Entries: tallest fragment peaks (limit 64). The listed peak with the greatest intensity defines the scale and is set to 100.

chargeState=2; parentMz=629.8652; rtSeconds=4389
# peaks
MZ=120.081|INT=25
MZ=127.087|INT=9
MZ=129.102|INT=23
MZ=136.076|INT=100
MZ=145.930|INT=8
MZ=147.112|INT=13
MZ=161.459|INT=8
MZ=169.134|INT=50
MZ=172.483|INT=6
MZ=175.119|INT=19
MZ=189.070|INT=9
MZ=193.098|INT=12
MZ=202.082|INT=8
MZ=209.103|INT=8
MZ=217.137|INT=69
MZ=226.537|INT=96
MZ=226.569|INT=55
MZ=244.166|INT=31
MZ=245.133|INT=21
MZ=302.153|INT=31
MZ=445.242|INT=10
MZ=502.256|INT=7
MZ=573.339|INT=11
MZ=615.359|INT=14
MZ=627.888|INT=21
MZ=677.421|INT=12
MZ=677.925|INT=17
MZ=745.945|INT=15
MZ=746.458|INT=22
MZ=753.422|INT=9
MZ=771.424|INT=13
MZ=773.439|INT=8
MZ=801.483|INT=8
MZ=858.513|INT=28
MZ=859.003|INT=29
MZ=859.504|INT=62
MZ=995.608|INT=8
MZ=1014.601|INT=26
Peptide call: IMGVGPLYAIPK (almost certain)
Elemental formula: C60H99N13O14S | Precursor error: +0.3 ppm | Matched intensity: 39% | Bonds covered: 6 of 11 | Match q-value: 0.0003 | Precursor neutral mass: 1257.716 Da
Peaks accounted for: 129.10 is y_1-H2O; 136.08 is imm(Y); 147.11 is y_1; 217.14 is a_2; 244.17 is y_2; 245.13 is b_2; 302.15 is b_3; 445.24 is internal PLYA; 801.48 is y_7; 858.51 is y_8; 1014.60 is y_10

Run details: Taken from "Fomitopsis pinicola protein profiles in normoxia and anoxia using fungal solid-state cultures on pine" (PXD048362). The sample is from Fomitopsis pinicola. Digestion protease: trypsin. Mass spectrometer used: Orbitrap Exploris 480.